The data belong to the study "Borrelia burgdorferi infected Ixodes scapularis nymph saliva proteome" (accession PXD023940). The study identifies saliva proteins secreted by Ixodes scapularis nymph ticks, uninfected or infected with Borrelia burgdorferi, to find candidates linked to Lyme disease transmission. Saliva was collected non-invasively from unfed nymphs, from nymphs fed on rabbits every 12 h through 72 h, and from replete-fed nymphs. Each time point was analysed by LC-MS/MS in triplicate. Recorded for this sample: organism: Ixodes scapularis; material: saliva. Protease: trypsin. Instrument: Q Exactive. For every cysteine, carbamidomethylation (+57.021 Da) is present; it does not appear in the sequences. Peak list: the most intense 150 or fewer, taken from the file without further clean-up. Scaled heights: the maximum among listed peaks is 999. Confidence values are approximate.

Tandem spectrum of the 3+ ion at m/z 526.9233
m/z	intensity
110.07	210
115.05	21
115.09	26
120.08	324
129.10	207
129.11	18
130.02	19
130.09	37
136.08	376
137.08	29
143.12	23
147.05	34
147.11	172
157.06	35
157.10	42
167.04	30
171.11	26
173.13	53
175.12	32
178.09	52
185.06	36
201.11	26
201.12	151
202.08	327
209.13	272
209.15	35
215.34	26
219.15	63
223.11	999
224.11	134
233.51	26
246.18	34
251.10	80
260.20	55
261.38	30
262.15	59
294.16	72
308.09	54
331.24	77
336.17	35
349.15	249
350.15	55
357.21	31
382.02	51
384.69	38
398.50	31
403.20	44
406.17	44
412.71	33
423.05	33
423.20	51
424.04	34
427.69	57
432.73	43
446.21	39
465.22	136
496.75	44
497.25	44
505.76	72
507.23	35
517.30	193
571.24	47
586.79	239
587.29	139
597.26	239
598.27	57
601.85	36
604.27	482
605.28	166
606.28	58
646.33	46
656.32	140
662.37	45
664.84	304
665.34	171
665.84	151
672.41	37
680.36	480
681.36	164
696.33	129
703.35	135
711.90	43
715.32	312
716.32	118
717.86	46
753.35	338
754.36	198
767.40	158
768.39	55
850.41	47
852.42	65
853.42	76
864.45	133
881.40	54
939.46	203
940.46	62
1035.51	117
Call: SYGVHGNPSYADALK (firm, 99%)
Molecular formula: C70H103N19O23; Precursor mass error: +0.4 ppm; Share of listed intensity explained: 49%; Bond coverage: 10 of 14; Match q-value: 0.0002; Source protein: Uncharacterized protein (8036643, B7Q6K2); Residues: 290-304; Organism: Ixodes scapularis; Observed mass: 1577.748 Da
What each peak is: imm. H (110.07) | y_1-18 (129.10) | y_1-17 (130.09) | imm. Y (136.08) | imm. Y iso1 (137.08) | y_1 (147.11) | internal GV (157.10) | a_2 (223.11) | a_2 iso1 (224.11) | b_2 (251.10) | y_2 (260.20) | internal GVH (294.16) | y_3 (331.24) | y_8^2+ (432.73) | y_5 (517.30) | y_11^2+ (586.79) | y_11^2+ iso1 (587.29) | y_13-17^2+ (656.32) | y_13^2+ (664.84) | y_13^2+ iso1 (665.34) | y_13^2+ iso2 (665.84) | y_6 (680.36) | y_6 iso1 (681.36) | b_7 (715.32) | b_7 iso1 (716.32) | y_7 (767.40) | y_8 (864.45) | b_9-18 (881.40) | y_10 (1035.51)
Likely co-fragmented peptide: ISVGVGYDSR, 2+, precursor 526.77. Ions: y_1 (175.12) | b_2 (201.12) | y_2 (262.15) | y_5 (597.26) | y_6 (696.33) | y_7 (753.35) | y_8 (852.42) | y_9 (939.46)